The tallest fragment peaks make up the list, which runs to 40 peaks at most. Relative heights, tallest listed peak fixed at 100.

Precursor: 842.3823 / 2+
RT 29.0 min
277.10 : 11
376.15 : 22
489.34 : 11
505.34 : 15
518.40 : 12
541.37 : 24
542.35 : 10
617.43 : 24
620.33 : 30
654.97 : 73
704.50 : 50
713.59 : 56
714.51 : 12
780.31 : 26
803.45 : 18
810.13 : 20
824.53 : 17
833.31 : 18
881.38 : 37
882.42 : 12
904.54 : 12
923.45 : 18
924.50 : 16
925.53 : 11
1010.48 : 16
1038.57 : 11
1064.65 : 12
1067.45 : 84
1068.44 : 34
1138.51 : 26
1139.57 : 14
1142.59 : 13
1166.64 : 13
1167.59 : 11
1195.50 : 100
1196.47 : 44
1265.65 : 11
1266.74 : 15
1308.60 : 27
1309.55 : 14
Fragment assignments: b2 = 277.10 | b3 = 376.15 | b4 = 489.34 | y5 = 505.34 | a5 = 518.40 | b6 = 617.43 | y6 = 620.33 | y13++ = 654.97 | y14++ = 704.50 | y7 = 780.31 | b8 = 803.45 | precursor-H2O++ = 833.31 | y8 = 881.38 | y8 13C = 882.42 | b9 = 904.54 | y9 = 1010.48 | b10 = 1064.65 | y10 = 1067.45 | y10 13C = 1068.44 | y11 = 1138.51 | y11 13C = 1139.57 | y12 = 1195.50 | y12 13C = 1196.47 | y13 = 1308.60 | y13 13C = 1309.55
Best candidate: YLVLGAGETC(cam)N(deam)GDSAR, 95%
Intensity explained: 74%; Bonds covered: 10 of 15; Order not shown by the fragments: Y1-L2, G12-R16

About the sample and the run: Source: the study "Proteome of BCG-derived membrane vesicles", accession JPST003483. The sample material stems from Mycobacterium tuberculosis variant bovis BCG. The sample: strain: BCG; material: membrane vesicles; extract: SDS-PAGE in-gel tryptic digest. The protease here was trypsin. Instrument = LTQ Orbitrap Velos Pro. Expect fragment mass errors of up to 0.5 m/z.